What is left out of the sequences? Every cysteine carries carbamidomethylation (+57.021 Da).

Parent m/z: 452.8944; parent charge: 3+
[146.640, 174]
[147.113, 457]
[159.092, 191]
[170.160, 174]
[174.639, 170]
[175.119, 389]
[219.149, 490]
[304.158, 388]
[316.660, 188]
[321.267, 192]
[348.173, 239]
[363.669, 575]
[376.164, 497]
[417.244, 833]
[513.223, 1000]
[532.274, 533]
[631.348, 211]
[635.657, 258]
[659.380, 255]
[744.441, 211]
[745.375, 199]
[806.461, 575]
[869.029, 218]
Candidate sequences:
* (+26.02)-YWHVNVDLER	90%
Modifications: an acetaldehyde adduct on the N-terminus | Matched intensity: 60% | Neutral mass: 1355.661 Da
Identified fragments:
159.092: immonium W
175.119: y1
304.158: y2
348.173: a2
363.669: b5²⁺
376.164: b2
417.244: y3
513.223: b3
532.274: y4
631.348: y5
745.375: y6

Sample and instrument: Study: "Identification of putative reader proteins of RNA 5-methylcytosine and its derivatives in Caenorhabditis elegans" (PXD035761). The biological material was derived from Caenorhabditis elegans. Protease: trypsin. The data come from Q Exactive. The software merged each recognised isotope cluster into one peak at charge 1.